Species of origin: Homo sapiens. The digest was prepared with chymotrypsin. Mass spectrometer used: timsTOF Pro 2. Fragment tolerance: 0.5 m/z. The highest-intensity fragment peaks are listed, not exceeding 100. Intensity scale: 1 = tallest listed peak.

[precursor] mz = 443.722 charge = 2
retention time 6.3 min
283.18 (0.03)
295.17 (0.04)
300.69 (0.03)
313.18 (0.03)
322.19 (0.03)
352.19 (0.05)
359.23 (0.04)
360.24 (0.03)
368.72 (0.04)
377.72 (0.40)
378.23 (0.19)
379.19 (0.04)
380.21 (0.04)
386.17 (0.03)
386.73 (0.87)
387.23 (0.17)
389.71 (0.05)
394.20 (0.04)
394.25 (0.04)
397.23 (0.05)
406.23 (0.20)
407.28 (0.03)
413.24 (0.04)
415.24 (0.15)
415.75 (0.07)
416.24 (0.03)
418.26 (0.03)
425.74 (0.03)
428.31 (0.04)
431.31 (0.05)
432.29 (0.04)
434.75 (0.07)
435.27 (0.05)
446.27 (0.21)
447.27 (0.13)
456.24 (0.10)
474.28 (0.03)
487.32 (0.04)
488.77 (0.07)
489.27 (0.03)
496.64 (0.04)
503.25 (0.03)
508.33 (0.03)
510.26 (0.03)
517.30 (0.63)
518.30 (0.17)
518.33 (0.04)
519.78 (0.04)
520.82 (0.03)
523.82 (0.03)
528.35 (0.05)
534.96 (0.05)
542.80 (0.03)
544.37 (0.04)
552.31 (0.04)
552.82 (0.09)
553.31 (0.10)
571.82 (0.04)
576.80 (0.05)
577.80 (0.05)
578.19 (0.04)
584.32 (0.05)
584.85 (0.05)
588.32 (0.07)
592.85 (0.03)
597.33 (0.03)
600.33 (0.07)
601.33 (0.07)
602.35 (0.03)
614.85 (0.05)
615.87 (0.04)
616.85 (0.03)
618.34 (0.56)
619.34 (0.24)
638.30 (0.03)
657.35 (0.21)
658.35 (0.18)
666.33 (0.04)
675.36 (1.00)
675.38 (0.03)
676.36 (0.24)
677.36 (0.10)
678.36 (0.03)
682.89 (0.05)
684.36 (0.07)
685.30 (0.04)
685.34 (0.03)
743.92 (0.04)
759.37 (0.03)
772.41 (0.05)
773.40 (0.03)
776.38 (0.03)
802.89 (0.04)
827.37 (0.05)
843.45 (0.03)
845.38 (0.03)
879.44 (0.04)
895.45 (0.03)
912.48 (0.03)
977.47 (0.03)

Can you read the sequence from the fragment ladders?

Precursor m/z 443.722 at 2+ works out to 885.429 Da neutral mass.

Take water plus a proton (19.018) as the start and read the y series from the C-terminus:
y(n) 359.23: +340.21 = a stretch of undetermined residues
y(n) 446.27: +87.04 = S
y(n) 517.30: +71.03 = A
y(n) 618.34: +101.04 = T
y(n) 675.36: +57.02 = G
y(n) 772.41: +97.05 = P
Last y ion to MH+: 114.03 = maybe N, or G + G

Starting from a proton (1.007), the b series reads from the N-terminus:
b(n) 528.35: +527.34 = a stretch of undetermined residues
b(n) 684.36: +156.01 = R
Subtract the last b ion from the whole peptide (MH+, less water): 184.07 = a gap that may be A + L/I, or P + S (this step gives no order)

Reading, N- to C-terminus: [114.03]PGTASR[184.07] (unresolved stretches are given as masses).

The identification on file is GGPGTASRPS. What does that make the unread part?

GG accounts for the 114.03 gap (calc. 114.043).
PS accounts for the 184.07 gap (calc. 184.085).
Total: 885.430 Da calculated, 885.429 Da from the precursor.

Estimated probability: 99%
Fragment ions: 359.23: y3; 446.27: y4; 517.30: y5; 618.34: y6; 675.36: y7; 772.41: y8; 386.73: y8^2; 415.24: y9^2; 528.35: b7; 684.36: b8; 600.33: y6-18; 657.35: y7-18; 377.72: y8-18^2; 406.23: y9-18^2; 352.19: b5-18; 510.26: b7-18; 666.33: b8-18; 518.30: y5 M+1; 619.34: y6 M+1; 685.30: b8 M+1